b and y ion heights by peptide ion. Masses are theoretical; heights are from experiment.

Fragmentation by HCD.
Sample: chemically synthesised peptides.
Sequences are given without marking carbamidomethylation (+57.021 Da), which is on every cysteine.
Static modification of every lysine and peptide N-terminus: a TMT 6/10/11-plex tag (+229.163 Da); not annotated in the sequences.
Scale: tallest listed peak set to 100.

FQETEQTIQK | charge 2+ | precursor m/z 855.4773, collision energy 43
376.276 88 y1
377.239 100 b1
504.334 76 y2
505.297 76 b2
617.418 32 y3
634.340 81 b3
718.466 20 y4
735.387 40 b4
846.525 10 y5
864.430 55 b5
975.567 9 y6
992.489 47 b6
1093.536 27 b7
1205.657 6 y8
1206.620 7 b8
1333.716 5 y9
1334.679 7 b9

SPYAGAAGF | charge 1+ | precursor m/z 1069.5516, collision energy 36
166.086 4 y1
223.108 5 y2
294.145 3 y3
317.202 100 b1
414.255 6 b2
422.203 1 y5
493.241 2 y6
577.318 64 b3
648.355 48 b4
705.377 70 b5
753.357 8 y8
776.414 46 b6
847.451 15 b7
904.473 7 b8

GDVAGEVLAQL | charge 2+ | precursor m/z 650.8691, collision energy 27
132.102 2 y1
260.160 35 y2
331.198 15 y3
402.219 2 b2
444.282 5 y4
501.287 3 b3
543.350 1 y5
572.324 7 b4
629.346 4 b5
758.388 53 b6
857.457 100 b7
970.541 52 b8
1041.578 58 b9
1169.636 2 b10

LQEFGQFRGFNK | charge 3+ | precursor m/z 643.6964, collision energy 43
343.254 70 b1
376.276 76 y1
425.758 4 y5²⁺
471.313 64 b2
490.319 44 y2
499.293 4 y6²⁺
591.833 8 y8²⁺
600.355 100 b3
618.340 7 b8²⁺
637.387 19 y3
665.367 22 y9²⁺
694.409 67 y4
729.888 10 y10²⁺
747.424 30 b4
793.917 17 y11²⁺
804.445 33 b5
932.504 24 b6
1079.572 7 b7
1182.658 5 y8

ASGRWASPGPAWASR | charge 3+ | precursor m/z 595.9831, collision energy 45
175.119 100 y1
262.151 10 y2
301.185 20 b4²⁺
301.207 9 b1
333.188 14 y3
344.182 5 y6²⁺
388.239 15 b2
394.224 2 b5²⁺
421.219 5 y8²⁺
429.743 6 b6²⁺
445.261 14 b3
473.259 11 b7²⁺
519.267 18 y4
550.296 45 b9²⁺
590.305 18 y5
598.822 18 b10²⁺
601.362 3 b4
634.341 24 b11²⁺
671.344 3 y12²⁺
687.357 19 y6
744.379 37 y7
806.415 7 b14²⁺
841.432 67 y8
858.478 4 b6
928.464 30 y9
945.510 7 b7
999.501 19 y10
1099.585 9 b9
1185.580 13 y11
1267.674 4 b11

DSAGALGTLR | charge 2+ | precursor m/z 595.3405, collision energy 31
175.119 68 y1
288.203 5 y2
345.197 46 b1
389.251 4 y3
432.229 17 b2
446.272 7 y4
503.266 15 b3
559.356 7 y5
560.288 18 b4
630.393 4 y6
631.325 83 b5
687.415 27 y7
744.409 55 b6
758.452 28 y8
801.430 53 b7
845.484 100 y9
902.478 66 b8
1015.562 32 b9